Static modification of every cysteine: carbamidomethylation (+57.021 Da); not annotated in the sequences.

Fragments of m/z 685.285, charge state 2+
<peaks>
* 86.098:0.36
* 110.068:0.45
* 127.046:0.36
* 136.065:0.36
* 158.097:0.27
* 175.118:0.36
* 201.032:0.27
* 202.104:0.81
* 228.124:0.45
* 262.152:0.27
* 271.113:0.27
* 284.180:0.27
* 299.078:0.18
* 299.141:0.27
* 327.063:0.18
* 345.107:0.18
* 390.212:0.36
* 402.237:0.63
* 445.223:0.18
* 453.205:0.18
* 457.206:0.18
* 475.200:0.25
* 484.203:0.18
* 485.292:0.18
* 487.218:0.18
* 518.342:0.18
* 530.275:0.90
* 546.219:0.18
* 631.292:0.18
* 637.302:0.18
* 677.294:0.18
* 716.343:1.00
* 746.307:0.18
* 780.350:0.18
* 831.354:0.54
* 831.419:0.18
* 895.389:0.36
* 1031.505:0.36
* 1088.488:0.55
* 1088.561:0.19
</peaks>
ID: GCGSLDWGM(ox)QSR - 0.90
Share of listed intensity explained: 31%
Stretches of unproven order: G1-L5, W7-M9
Assignments:
86.098: imm L/I
175.118: y1
262.152: y2
390.212: y3
475.200: b5
530.275: y5-CH4SO
716.343: y6-CH4SO
780.350: y6
1031.505: y9-CH4SO

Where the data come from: The digestion used trypsin.